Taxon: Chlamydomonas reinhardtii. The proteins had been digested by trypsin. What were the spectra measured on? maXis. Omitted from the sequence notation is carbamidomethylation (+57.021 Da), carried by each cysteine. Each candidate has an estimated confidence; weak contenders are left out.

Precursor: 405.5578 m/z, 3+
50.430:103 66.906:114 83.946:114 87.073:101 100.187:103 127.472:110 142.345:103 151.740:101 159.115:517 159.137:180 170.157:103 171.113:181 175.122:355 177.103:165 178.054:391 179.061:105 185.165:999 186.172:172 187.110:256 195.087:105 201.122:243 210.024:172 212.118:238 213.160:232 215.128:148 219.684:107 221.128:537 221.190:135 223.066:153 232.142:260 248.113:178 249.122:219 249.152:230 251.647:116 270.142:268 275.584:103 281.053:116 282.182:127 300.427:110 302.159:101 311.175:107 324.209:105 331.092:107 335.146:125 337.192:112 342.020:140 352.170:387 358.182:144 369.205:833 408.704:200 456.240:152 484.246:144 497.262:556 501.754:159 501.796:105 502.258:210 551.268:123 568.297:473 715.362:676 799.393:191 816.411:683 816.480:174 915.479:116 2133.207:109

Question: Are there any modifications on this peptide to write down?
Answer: No modifications to list.

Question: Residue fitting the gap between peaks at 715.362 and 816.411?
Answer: Peak-to-peak difference 101.049; matches threonine (T), residue mass 101.048.

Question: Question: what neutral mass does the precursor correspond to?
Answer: 1213.652 Da. Working: subtract the proton mass 1.00728 from the m/z, then multiply by 3.

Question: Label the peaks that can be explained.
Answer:
175.122  y1
185.165  a2
195.087  internal-HG
201.122  internal-IS
213.160  b2
221.128  internal-TF-CO
232.142  y2
249.122  internal-TF
282.182  b3-H2O
352.170  y3-NH3
358.182  y6(2+)
369.205  y3
408.704  y7(2+)
497.262  y4
501.754  y9(2+)
551.268  y5-NH3
568.297  y5
715.362  y6
799.393  y7-NH3
816.411  y7
915.479  y8

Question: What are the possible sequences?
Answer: VISVTFAQHGR
Assignment confidence: confident
Other candidates: n/a

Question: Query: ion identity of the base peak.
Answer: The m/z 185.165 peak is a2, meaning the first 2 residues (VI), charge 1+, minus CO.

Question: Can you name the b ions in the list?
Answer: b2.